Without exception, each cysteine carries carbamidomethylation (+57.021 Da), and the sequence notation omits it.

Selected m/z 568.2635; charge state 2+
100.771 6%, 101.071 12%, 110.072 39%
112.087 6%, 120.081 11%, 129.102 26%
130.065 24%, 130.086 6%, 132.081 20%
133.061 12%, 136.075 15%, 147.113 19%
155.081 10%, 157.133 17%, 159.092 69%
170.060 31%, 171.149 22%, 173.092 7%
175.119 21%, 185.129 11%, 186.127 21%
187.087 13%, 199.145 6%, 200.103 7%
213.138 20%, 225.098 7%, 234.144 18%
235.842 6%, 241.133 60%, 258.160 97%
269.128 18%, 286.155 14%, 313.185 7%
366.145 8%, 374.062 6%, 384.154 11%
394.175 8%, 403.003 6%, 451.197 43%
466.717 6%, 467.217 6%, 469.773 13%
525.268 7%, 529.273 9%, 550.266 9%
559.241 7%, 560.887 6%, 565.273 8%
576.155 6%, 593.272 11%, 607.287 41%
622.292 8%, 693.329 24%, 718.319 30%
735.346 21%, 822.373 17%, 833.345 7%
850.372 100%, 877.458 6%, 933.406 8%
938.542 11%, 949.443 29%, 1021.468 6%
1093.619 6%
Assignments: y1 (147.113); y2 (234.144); y3 (394.175); y4 (451.197); y5 (550.266); y6 (607.287); y7 (735.346); y8 (850.372); y9 (949.443); b2 (286.155); y1-H2O (129.102); y1-NH3 (130.086); y7-NH3 (718.319); y8-NH3 (833.345); a2 (258.160); immonium Q (101.071); immonium W (159.092)
First choice: WVDQGVGCSK
Conf.: 99%
Close rivals: nothing close
Error: -0.3 ppm
Matched intensity: 47%
Taxon: Mycobacterium tuberculosis
Precursor neutral mass: 1134.512 Da

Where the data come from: Species in the dataset: Homo sapiens and Mycobacterium tuberculosis H37Rv. Protein digestion was performed with trypsin. Mass spectrometer: Q Exactive HF-X.